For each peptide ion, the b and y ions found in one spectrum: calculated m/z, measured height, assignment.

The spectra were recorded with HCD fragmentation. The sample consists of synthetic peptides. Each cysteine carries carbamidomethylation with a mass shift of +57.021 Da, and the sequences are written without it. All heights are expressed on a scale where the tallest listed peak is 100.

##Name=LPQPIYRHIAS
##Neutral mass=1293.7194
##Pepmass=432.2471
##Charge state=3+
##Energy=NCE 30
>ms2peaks
106.050 ... 18 y1
177.087 ... 18 y2
211.144 ... 13 b2
290.171 ... 2 y3
339.203 ... 5 b3
373.701 ... 2 y6²⁺
427.230 ... 3 y4
430.243 ... 3 y7²⁺
434.756 ... 2 b7²⁺
436.255 ... 4 b4
478.769 ... 60 y8²⁺
503.285 ... 71 b8²⁺
542.799 ... 2 y9²⁺
549.340 ... 1 b5
559.827 ... 4 b9²⁺
583.331 ... 6 y5
591.325 ... 17 y10²⁺
746.394 ... 16 y6
859.478 ... 9 y7
868.504 ... 2 b7
956.531 ... 100 y8
1005.563 ... 3 b8
1084.590 ... 1 y9

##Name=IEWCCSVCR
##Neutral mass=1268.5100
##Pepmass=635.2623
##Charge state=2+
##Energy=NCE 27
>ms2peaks
175.119 ... 11 y1
243.134 ... 49 b2
335.150 ... 17 y2
421.159 ... 12 y6²⁺
429.213 ... 7 b3
434.218 ... 7 y3
514.199 ... 71 y7²⁺
521.250 ... 22 y4
578.720 ... 6 y8²⁺
589.244 ... 4 b4
681.281 ... 60 y5
841.311 ... 72 y6
1027.391 ... 100 y7
1156.433 ... 20 y8

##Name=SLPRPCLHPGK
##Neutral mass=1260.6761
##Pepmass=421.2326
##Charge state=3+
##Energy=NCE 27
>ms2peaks
147.113 ... 3 y1
201.123 ... 7 b2
204.134 ... 2 y2
301.187 ... 20 y3
404.710 ... 1 y7²⁺
438.246 ... 1 y4
482.761 ... 1 y8²⁺
531.287 ... 100 y9²⁺
587.829 ... 1 y10²⁺
711.361 ... 1 y6
808.413 ... 2 y7
824.445 ... 1 b7

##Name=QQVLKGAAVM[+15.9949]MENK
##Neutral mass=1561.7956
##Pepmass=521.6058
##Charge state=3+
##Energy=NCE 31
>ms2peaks
147.113 ... 25 y1
257.124 ... 12 b2
261.156 ... 58 y2
334.641 ... 8 y5²⁺
356.193 ... 7 b3
384.175 ... 14 y6²⁺
390.198 ... 16 y3
521.239 ... 79 y4
521.789 ... 54 b10²⁺
547.770 ... 44 y10²⁺
653.846 ... 25 y12²⁺
668.274 ... 100 y5
717.876 ... 4 y13²⁺
767.343 ... 33 y6
838.380 ... 22 y7
909.417 ... 4 y8
966.438 ... 38 y9
1094.533 ... 3 y10

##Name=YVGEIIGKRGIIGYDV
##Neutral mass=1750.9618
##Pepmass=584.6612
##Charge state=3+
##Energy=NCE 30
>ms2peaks
118.086 ... 15 y1
233.113 ... 19 y2
263.139 ... 18 b2
320.160 ... 2 b3
449.203 ... 6 b4
453.198 ... 1 y4
539.306 ... 2 y10²⁺
562.287 ... 2 b5
566.282 ... 3 y5
593.851 ... 4 b11²⁺
595.848 ... 4 y11²⁺
652.390 ... 8 y12²⁺
678.904 ... 2 b13²⁺
716.912 ... 3 y13²⁺
745.422 ... 100 y14²⁺
794.956 ... 24 y15²⁺
817.949 ... 27 b15²⁺
892.489 ... 2 y8
1020.584 ... 2 y9
1073.610 ... 5 b10
1077.605 ... 8 y10
1186.694 ... 2 b11
1190.689 ... 3 y11

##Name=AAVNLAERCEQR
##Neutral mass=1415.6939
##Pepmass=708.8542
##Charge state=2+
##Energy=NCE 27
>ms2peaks
143.081 ... 5 b2
175.119 ... 30 y1
242.150 ... 8 b3
303.178 ... 100 y2
356.193 ... 11 b4
432.220 ... 3 y3
469.277 ... 11 b5
531.261 ... 8 y8²⁺
540.314 ... 3 b6
588.283 ... 2 y9²⁺
592.251 ... 9 y4
637.817 ... 4 y10²⁺
669.357 ... 8 b7
748.352 ... 17 y5
825.458 ... 8 b8
1114.531 ... 68 b10
1242.590 ... 18 b11